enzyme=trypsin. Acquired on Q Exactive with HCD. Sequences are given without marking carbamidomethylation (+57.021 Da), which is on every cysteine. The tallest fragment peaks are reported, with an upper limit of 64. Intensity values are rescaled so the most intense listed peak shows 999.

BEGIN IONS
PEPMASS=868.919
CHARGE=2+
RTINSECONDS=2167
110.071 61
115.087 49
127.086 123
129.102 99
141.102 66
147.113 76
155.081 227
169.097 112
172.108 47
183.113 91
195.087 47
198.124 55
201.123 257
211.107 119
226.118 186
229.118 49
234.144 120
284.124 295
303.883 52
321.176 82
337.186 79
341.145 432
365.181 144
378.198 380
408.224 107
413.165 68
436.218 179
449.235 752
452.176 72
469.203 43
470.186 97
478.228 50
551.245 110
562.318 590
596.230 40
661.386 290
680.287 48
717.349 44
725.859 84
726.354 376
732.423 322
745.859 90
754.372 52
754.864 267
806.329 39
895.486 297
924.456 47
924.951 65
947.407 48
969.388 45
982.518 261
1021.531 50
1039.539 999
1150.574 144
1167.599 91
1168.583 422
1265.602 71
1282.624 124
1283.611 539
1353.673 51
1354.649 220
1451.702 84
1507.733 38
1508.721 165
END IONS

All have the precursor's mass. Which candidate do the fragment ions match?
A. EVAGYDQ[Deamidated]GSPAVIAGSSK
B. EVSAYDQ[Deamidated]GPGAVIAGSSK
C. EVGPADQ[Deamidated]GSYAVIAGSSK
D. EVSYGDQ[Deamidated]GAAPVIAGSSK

Answer: C

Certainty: high, 99%
Ion assignments: {"127.086": "internal GP-CO", "129.102": "y1-H2O+", "141.102": "internal PA-CO", "147.113": "y1+", "155.081": "internal GP", "169.097": "internal PA", "201.123": "a2+", "211.107": "b2-H2O+", "226.118": "internal GPA", "229.118": "b2+", "234.144": "y2+", "284.124": "internal PAD", "321.176": "y3+", "341.145": "internal GPAD", "365.181": "b4-H2O+", "378.198": "y4+", "413.165": "internal PADQ[Deamidated]", "436.218": "b5-H2O+", "449.235": "y5+", "470.186": "internal PADQ[Deamidated]G", "551.245": "b6-H2O+", "562.318": "y6+", "661.386": "y7+", "680.287": "b7-H2O+", "717.349": "y15-H2O++", "726.354": "y15++", "732.423": "y8+", "745.859": "y16-H2O++", "754.864": "y16++", "895.486": "y9+", "982.518": "y10+", "1021.531": "y11-H2O+", "1039.539": "y11+", "1150.574": "y12-H2O+", "1168.583": "y12+", "1265.602": "y13-H2O+", "1283.611": "y13+", "1354.649": "y14+", "1451.702": "y15+", "1508.721": "y16+"}